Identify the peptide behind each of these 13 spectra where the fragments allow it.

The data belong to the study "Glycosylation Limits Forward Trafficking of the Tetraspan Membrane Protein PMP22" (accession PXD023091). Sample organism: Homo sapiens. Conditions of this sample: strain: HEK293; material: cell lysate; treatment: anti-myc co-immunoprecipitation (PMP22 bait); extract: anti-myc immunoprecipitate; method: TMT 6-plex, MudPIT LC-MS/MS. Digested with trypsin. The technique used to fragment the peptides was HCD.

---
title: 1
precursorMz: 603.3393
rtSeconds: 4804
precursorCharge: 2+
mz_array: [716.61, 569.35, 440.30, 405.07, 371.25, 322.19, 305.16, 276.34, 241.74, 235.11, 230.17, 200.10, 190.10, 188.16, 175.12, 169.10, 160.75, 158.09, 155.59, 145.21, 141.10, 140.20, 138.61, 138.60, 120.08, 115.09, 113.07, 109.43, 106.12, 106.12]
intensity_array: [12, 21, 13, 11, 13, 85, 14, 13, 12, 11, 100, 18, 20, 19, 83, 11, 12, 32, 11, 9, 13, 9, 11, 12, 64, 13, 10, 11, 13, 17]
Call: not identified
Observed mass: 1204.664 Da

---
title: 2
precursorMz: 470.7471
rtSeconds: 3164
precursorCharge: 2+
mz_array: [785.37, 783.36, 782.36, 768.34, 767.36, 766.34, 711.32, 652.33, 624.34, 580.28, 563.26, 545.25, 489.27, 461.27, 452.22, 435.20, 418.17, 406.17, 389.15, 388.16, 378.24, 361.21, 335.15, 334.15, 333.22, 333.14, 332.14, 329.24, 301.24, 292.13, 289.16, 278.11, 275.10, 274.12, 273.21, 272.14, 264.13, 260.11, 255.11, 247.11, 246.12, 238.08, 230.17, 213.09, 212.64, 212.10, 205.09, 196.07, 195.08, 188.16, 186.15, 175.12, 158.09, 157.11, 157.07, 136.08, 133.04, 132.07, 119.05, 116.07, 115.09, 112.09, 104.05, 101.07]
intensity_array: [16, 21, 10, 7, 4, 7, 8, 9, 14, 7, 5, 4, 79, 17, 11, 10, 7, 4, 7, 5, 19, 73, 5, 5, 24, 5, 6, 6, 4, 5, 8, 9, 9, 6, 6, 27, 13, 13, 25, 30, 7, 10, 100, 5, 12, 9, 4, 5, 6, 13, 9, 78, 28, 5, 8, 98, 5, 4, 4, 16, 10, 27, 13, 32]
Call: unassigned
Observed mass: 939.480 Da

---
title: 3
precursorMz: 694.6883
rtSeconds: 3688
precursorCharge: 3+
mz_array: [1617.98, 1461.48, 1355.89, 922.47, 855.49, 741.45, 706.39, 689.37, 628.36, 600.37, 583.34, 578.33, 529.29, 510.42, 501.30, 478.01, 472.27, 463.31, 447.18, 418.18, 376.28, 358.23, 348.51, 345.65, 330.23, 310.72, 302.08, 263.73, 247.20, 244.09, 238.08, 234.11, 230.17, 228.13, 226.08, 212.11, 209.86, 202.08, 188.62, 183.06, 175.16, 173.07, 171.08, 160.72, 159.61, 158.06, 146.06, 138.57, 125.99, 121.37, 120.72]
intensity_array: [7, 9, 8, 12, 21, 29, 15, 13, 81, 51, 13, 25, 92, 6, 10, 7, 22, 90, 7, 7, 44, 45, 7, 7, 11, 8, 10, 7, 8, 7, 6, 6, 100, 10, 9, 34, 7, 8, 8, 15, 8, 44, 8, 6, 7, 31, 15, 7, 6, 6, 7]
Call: not identified
Observed mass: 2081.043 Da

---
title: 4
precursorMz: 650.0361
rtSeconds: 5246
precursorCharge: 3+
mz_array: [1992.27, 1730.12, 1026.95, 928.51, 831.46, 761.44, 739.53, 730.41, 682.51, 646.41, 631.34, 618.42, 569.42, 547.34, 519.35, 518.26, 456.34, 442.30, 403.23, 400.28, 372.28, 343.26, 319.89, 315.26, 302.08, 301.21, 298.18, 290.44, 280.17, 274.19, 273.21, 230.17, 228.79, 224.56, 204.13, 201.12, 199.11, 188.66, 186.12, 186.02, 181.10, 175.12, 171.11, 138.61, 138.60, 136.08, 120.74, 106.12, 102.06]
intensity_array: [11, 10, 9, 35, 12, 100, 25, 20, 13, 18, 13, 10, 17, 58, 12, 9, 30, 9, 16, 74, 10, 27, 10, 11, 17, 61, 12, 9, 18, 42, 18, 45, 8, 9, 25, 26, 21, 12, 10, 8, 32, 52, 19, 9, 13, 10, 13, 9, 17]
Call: unknown
Observed mass: 1947.086 Da

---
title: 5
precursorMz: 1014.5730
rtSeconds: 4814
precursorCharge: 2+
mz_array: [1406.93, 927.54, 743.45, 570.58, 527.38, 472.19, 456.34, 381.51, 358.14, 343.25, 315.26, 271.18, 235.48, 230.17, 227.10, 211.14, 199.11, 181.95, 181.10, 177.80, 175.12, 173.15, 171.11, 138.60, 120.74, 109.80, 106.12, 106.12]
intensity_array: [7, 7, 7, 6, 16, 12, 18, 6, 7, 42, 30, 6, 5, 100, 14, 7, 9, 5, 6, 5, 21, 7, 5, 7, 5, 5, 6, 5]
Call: [TMT6plex]-IIASSPEMNLPTVSALR, probability 0.90
Calculated mass: 2027.1288 Da
Observed mass: 2027.131 Da
Ions assigned: 175.12 is y1; 743.45 is y7; 343.25 is b1; 456.34 is b2; 527.38 is b3; 927.54 is b7; 271.18 is y2-NH3; 315.26 is a1; 358.14 is internal PEM; 472.19 is internal PEMN; 230.17 is intact tag

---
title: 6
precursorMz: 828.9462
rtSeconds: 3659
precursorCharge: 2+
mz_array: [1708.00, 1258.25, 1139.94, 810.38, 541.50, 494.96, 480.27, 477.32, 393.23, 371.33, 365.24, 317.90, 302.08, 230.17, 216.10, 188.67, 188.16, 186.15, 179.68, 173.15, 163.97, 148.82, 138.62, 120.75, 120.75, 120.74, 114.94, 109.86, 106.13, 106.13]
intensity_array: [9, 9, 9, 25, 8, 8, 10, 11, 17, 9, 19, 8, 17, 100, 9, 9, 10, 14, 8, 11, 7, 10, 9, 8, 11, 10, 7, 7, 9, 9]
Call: [TMT6plex]-YSQSDLEQTK[TMT6plex], probability 0.75 / none of these, probability 0.25
Observed mass: 1655.878 Da
Ions assigned: 477.32 is y2; 393.23 is b1; 480.27 is b2; 810.38 is b5; 365.24 is a1; 230.17 is intact tag

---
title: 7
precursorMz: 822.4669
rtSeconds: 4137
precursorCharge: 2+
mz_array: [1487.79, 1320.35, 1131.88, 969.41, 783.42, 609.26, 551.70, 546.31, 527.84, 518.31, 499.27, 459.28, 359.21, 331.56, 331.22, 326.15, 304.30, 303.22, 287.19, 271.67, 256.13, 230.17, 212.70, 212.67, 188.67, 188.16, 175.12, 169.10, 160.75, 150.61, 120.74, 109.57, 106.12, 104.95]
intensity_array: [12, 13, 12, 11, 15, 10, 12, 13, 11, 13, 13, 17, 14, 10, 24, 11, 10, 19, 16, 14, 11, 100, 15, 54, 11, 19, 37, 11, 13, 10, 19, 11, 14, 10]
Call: no confident match
Observed mass: 1642.919 Da

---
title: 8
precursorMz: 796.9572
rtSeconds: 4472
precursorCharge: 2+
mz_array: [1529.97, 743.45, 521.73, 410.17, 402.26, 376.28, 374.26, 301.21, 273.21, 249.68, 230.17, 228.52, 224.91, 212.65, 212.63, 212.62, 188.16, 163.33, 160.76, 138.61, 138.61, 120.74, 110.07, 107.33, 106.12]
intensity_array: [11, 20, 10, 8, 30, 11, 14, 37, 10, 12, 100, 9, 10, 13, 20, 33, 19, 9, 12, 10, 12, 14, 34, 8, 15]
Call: [TMT6plex]-ATILDLSC[Carbamidomethyl]NK[TMT6plex], probability 0.75 / none of these, probability 0.25
Observed mass: 1591.900 Da
Ions assigned: 376.28 is y1; 301.21 is b1; 402.26 is b2; 743.45 is b5; 273.21 is a1; 374.26 is a2; 230.17 is intact tag

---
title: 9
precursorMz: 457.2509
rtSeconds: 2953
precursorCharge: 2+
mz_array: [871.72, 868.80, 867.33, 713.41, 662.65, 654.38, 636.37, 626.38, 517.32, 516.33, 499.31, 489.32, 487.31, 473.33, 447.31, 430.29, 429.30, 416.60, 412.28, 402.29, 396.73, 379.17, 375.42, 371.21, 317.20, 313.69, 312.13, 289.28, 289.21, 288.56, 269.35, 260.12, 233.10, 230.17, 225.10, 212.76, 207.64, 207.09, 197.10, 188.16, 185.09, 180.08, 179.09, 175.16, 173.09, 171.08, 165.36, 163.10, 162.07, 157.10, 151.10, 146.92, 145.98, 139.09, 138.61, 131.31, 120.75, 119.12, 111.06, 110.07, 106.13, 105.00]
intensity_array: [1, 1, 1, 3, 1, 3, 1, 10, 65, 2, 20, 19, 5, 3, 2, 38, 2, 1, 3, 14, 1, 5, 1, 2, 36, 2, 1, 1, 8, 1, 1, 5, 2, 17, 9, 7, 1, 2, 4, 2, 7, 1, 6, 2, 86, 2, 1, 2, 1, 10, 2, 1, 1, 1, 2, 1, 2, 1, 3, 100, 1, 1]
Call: none found
Observed mass: 912.487 Da

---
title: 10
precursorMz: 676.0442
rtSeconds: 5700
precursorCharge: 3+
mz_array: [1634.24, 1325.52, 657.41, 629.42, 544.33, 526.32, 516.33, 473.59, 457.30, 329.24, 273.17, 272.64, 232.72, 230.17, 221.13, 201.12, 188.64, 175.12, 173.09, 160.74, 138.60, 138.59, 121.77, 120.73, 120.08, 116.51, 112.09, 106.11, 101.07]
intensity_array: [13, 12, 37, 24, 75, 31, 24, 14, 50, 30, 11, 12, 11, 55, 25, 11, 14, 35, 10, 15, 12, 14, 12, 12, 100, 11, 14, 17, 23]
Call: [TMT6plex]-VQSLQATFGTFESILR, probability 0.80 / none of these, probability 0.20
Observed mass: 2025.111 Da
Ions assigned: 175.12 is y1; 329.24 is b1; 457.30 is b2; 544.33 is b3; 657.41 is b4; 526.32 is b3-H2O; 516.33 is a3; 629.42 is a4; 173.09 is internal AT; 201.12 is internal SL; 101.07 is immonium Q; 112.09 is immonium R-NH3; 120.08 is immonium F; 230.17 is intact tag

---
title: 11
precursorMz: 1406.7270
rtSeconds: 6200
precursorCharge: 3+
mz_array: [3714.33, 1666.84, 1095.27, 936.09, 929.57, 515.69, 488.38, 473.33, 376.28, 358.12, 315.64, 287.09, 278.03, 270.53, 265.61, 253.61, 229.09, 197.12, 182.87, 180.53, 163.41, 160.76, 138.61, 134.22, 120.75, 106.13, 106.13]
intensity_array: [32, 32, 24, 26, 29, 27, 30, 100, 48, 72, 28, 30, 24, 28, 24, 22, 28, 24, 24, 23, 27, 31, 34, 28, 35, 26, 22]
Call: no reliable match
Observed mass: 4217.159 Da

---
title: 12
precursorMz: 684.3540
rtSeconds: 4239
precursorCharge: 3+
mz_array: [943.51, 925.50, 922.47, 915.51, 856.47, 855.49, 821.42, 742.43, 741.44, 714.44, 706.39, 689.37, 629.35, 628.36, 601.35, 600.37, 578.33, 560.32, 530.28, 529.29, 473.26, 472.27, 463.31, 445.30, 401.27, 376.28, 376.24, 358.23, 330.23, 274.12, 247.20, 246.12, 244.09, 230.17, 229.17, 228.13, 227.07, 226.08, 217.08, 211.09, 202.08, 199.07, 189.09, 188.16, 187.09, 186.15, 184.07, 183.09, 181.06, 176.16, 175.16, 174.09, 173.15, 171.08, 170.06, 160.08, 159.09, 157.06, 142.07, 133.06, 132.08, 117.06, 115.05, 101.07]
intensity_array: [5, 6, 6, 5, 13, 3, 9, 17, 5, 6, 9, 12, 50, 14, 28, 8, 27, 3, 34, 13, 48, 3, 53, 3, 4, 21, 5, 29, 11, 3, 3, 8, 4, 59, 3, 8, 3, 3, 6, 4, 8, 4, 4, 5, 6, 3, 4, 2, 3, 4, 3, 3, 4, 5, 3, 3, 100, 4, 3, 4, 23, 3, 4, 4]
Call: unassigned
Observed mass: 2050.040 Da

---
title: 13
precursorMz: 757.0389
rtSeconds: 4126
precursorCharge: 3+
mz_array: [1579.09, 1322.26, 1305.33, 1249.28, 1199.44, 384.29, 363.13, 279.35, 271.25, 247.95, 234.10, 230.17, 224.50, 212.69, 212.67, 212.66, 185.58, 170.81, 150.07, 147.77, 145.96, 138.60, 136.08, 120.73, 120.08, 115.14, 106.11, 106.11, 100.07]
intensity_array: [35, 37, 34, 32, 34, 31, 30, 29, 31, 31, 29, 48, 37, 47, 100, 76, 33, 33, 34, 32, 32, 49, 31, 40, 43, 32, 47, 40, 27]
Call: unidentified
Observed mass: 2268.095 Da